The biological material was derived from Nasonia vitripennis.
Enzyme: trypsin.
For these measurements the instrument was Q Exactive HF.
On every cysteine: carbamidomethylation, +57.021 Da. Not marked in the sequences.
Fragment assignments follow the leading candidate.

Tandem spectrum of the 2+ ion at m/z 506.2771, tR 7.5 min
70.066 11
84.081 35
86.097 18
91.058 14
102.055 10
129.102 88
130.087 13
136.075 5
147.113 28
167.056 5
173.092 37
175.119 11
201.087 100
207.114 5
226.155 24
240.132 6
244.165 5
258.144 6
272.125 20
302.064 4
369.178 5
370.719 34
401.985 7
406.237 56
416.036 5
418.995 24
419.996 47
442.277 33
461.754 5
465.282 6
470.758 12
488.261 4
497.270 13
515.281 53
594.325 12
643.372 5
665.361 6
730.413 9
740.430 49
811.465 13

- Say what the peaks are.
  201.087 -> b2+; 129.102 -> y1-H2O+; 406.237 -> y8++; 515.281 -> y5+; 740.430 -> y7+; 173.092 -> a2+; 84.081 -> K-NH3 immonium; 370.719 -> y7++; 147.113 -> y1+; 226.155 -> int(PK); 272.125 -> b3+; 811.465 -> y8+; 497.270 -> b5+; 130.087 -> y1-NH3+; 594.325 -> b6+; 470.758 -> y9++; 70.066 -> P immonium; 102.055 -> E immonium; 465.282 -> int(PKPAA); 665.361 -> b7+; 258.144 -> y5++; 240.132 -> b5-H2O++; 369.178 -> b4+; 461.754 -> y9-H2O++; 643.372 -> y6+

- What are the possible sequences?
  1. AEAPKPAAEK, probability 0.99

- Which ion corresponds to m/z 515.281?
  m/z 515.281 = y5+; the last 5 residues (PAAEK), charge 1+.

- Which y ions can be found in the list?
  y1, y5, y6, y7, y8 and y9.

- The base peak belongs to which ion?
  Ion: b2+. m/z: 201.087. Corresponds to the first 2 residues (AE), charge 1+.